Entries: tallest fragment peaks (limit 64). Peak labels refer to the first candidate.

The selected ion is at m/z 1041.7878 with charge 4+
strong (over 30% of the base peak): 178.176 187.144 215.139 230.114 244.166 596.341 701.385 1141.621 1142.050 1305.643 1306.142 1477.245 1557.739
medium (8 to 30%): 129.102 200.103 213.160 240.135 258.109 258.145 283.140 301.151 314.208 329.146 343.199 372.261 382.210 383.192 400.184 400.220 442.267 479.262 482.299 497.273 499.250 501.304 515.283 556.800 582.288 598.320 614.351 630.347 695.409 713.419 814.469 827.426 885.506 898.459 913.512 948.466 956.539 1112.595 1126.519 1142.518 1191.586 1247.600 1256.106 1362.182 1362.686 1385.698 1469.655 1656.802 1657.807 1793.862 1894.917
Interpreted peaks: {"1306.142": "y25++ isotope", "215.139": "b2+", "187.144": "a2+", "1141.621": "y11+", "1557.739": "y15+", "1142.050": "y22++", "230.114": "internal TQ", "701.385": "y6+", "1305.643": "y25++", "596.341": "b6-H2O+", "244.166": "y2+", "329.146": "internal AQE", "129.102": "y1-H2O+", "301.151": "internal VNS", "372.261": "y3+", "1112.595": "b11+", "1247.600": "y24-NH3++", "1385.698": "y13+", "283.140": "internal VNS-H2O", "1256.106": "y24++", "1362.686": "y26++ isotope", "1657.807": "y16+ isotope", "314.208": "b3+", "240.135": "internal EK-H2O", "501.304": "y4+", "614.351": "b6+", "400.220": "internal VNSV", "1191.586": "y23++", "497.273": "b5-H2O+", "1656.802": "y16+", "1793.862": "y17+", "343.199": "internal TQI", "885.506": "y8+", "713.419": "b7+", "200.103": "internal AQ", "258.109": "internal QE", "630.347": "y5+", "695.409": "b7-H2O+", "400.184": "internal AQEA", "258.145": "internal EK", "1894.917": "y18+", "1362.182": "y26++", "442.267": "internal VTQI", "814.469": "y7+", "213.160": "internal LV", "956.539": "y9+", "515.283": "b5+"}
Putative IDs:
- TLVNSVVAQEAVTQIVEVGTMVTHVGDEN[Deamidated]GQAAIAEEKPK as its M+1 isotope	0.75
- TLVNSVVAQEAVTQ[Deamidated]IVEVGTMVTHVGDEN[Deamidated]GQAAIAEEKPK	0.10
The 1 Da shift has two readings: isotope or deamidation.

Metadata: Proteolytic enzyme: trypsin. Which instrument and fragmentation? Orbitrap Fusion Lumos and HCD.